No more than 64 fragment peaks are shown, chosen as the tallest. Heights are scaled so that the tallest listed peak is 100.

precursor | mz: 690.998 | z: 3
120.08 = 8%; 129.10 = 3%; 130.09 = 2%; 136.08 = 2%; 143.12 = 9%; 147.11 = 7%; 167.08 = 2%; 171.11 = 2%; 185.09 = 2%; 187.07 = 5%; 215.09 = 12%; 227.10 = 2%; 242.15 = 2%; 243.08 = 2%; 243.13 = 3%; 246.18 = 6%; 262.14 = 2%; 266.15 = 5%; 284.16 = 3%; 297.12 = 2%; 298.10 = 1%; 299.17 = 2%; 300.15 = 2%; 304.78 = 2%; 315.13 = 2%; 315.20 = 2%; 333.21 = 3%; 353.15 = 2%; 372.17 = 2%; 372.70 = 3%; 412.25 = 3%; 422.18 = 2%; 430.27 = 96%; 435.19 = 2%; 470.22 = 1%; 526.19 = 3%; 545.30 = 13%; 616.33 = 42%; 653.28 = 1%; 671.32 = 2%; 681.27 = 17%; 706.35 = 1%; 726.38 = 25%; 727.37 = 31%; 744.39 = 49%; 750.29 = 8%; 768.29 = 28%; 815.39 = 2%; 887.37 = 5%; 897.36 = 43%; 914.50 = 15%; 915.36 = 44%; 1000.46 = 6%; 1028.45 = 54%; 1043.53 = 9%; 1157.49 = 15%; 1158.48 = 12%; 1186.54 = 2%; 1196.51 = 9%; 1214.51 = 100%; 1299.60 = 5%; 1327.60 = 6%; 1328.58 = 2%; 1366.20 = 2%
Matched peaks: 147.11: y1; 246.18: y2; 333.21: y3; 430.27: y4; 545.30: y5; 616.33: y6; 744.39: y7; 372.70: y7++; 914.50: y9; 1043.53: y10; 243.08: b2; 681.27: b6; 768.29: b7; 915.36: b8; 1028.45: b9; 1157.49: b10; 1214.51: b11; 1327.60: b12; 129.10: y1-H2O; 130.09: y1-NH3; 315.20: y3-H2O; 412.25: y4-H2O; 300.15: y6-NH3++; 726.38: y7-H2O; 727.37: y7-NH3; 526.19: b5-H2O; 750.29: b7-H2O; 897.36: b8-H2O; 1196.51: b11-H2O; 215.09: a2; 887.37: a8; 1000.46: a9; 1299.60: a12; 143.12: int. GL-CO; 167.08: int. PS-H2O; 171.11: int. GL; 185.09: int. PS; 187.07: int. EG; 242.15: int. LQ; 243.13: int. LE; 266.15: int. PSV-H2O; 284.16: int. PSV; 299.17: int. GLQ; 315.13: int. QAD; 372.17: int. HSF; 120.08: immonium F
Assignment: C(+39.99)VETAHSFLEGLQADPSVK (0.70) / none of these (0.30)

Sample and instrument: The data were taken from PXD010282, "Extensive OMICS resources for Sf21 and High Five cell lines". Species listed for the study: Spodoptera frugiperda and Trichoplusia ni. The digesting enzyme was trypsin. Note that fragments of known charge are reported as if singly charged.